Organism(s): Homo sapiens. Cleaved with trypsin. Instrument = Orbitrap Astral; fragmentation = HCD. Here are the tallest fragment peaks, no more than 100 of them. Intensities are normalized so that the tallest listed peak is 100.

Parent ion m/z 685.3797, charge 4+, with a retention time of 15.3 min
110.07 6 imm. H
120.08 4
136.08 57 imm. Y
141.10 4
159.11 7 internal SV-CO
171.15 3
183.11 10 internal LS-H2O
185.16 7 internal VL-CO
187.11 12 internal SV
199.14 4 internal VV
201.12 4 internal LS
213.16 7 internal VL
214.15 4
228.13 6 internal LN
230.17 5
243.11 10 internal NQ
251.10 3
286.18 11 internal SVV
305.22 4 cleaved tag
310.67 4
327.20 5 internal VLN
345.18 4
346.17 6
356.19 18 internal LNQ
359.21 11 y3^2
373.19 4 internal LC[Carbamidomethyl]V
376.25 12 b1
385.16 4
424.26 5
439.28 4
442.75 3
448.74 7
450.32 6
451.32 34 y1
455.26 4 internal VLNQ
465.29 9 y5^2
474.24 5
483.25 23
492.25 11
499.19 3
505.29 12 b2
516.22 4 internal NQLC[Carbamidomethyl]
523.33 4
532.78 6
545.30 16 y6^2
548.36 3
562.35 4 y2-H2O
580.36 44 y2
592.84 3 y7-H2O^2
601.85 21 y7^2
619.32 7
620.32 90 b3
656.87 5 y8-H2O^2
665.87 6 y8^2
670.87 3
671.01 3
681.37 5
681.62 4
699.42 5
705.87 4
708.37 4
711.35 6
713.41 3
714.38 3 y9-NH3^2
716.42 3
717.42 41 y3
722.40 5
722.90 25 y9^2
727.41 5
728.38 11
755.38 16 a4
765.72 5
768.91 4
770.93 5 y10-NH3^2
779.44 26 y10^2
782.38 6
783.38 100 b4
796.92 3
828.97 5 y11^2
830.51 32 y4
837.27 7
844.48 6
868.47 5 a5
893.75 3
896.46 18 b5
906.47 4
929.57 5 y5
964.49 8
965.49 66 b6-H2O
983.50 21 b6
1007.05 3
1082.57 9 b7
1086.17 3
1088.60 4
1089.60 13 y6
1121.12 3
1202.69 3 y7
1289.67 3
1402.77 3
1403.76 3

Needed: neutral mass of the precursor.
2737.490 Da. Working: subtract the proton mass 1.00728 from the m/z, then multiply by 4.

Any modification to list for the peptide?
Yes, as follows: a TMTpro tag on the N-terminus, carbamidomethylation on C13 and a TMTpro tag on K18.

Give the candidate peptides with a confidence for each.
[TMTpro]-AEDYLSVVLNQLC[Carbamidomethyl]VLHEK[TMTpro]
Probability correct: 0.99

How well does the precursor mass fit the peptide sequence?
Theoretical m/z = 685.3815, thus error = -2.7 ppm.

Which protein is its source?
Albumin (ALB, P02768), residues 473 to 490.

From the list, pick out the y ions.
y1, y2, y3, y4, y5, y6, y7, y8, y9, y10 and y11.